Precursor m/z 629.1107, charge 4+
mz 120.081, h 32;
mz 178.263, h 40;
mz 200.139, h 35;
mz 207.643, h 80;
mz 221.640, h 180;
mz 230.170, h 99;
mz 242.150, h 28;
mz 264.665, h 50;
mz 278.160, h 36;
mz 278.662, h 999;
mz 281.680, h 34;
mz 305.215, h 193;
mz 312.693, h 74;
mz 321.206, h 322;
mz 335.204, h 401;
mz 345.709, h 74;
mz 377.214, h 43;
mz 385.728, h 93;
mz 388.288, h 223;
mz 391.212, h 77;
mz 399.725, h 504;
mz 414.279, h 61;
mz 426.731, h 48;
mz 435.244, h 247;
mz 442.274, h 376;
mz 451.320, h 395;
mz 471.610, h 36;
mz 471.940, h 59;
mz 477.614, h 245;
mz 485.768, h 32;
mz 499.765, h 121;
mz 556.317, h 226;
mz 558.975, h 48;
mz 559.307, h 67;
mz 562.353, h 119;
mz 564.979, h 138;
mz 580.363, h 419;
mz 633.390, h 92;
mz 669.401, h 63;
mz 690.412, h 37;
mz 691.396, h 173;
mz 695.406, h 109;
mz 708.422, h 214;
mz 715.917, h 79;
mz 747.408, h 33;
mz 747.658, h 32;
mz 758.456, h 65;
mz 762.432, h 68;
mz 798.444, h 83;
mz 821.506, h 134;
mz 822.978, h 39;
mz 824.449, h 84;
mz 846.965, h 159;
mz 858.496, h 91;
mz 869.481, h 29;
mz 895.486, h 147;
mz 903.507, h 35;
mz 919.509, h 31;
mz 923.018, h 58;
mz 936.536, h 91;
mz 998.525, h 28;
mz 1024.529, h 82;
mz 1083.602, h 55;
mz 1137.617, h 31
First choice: [TMTpro]-HNLEAEK[TMTpro]FDLQEK[TMTpro] (prob. 99%)
Formula: C94[13C]21H184N22[15N]6O33; Calculated mass: 2512.4107 Da; Share of listed intensity explained: 80%; Backbone bonds with an ion: 12 of 12; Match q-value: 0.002; Organism: Mus musculus; Neutral mass: 2512.414 Da
Explained peaks:
mz,ion
451.320,y_1
580.363,y_2
708.422,y_3
821.506,y_4
936.536,y_5
1083.602,y_6
758.456,y_7^2
822.978,y_8^2
858.496,y_9^2
923.018,y_10^2
691.396,y_12^3
442.274,b_1
221.640,b_1^2
556.317,b_2
278.662,b_2^2
669.401,b_3
335.204,b_3^2
798.444,b_4
399.725,b_4^2
869.481,b_5
435.244,b_5^2
998.525,b_6
499.765,b_6^2
715.917,b_7^2
477.614,b_7^3
846.965,b_9^2
564.979,b_9^3
903.507,b_10^2
562.353,y_2-H2O
281.680,y_2-H2O^2
690.412,y_3-H2O
345.709,y_3-H2O^2
919.509,y_5-NH3
391.212,b_4-NH3^2
426.731,b_5-NH3^2
414.279,a_1
242.150,int LQ
633.390,int AEK[TMTpro]
695.406,int K[TMTpro]FD
762.432,int EAEK[TMTpro]
824.449,int EK[TMTpro]FD
120.081,imm F
305.215,intact tag

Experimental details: The sample was taken from Mus musculus. Conditions of this sample: material: heart. Peptides were generated by digestion with trypsin. Data were collected with HCD fragmentation on Orbitrap Fusion Lumos.